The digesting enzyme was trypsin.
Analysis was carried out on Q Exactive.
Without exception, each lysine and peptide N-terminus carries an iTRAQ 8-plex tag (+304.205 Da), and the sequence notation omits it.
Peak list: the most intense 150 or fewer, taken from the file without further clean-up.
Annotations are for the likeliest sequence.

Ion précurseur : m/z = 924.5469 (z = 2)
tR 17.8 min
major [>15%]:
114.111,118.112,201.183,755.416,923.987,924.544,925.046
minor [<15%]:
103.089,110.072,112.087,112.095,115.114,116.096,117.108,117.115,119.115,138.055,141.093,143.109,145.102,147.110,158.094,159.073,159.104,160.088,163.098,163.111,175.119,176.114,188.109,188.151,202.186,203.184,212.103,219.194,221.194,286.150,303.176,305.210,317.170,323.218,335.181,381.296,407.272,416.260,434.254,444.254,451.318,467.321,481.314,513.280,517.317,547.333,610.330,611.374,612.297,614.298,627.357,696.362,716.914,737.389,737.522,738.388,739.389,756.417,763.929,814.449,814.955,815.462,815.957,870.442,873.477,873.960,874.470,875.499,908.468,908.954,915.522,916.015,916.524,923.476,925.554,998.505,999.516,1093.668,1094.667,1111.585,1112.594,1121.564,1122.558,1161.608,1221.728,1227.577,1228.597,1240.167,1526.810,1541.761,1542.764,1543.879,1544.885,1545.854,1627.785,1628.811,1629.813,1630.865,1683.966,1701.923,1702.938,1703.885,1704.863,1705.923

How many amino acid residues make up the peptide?
10 residues long.

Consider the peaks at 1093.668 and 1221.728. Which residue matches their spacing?
The spacing of 128.060 matches glutamine (Q), whose residue mass is 128.059.

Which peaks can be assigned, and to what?
ion	m/z
y1 +R	175.119
y2 +Q	303.176
y3 +I	416.260
y5 +PN	627.357
y6 +Q	755.416
y7 +D	870.442
y8 +Q	998.505
y9 +L	1111.585
b1 +K	737.522
b4 +LQD	1093.668
b5 +Q	1221.728
b5++	611.374
b7++ +PN	716.914
y1-NH3	158.094
y2-NH3	286.150
y4-NH3	513.280
y5-NH3	610.330
y6-NH3	738.388
p++	924.544
imm(R-NH3)	112.087
reporter ion	114.111
reporter ion	115.114
reporter ion	117.108
reporter ion	117.115
reporter ion	118.112
reporter ion	119.115
y6-NH3 13C	739.389
y6 13C	756.417
p++ 13C	925.046
p++ 13C2	925.554
y8 13C	999.516
b4 13C	1094.667
y9 13C	1112.594

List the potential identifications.
- KLQDQPNIQR (confident)

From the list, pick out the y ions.
y1, y2, y3, y5, y6, y7, y8 and y9.

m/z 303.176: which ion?
m/z 303.176 is assigned as y2, that is, the last 2 residues (QR), charge 1+.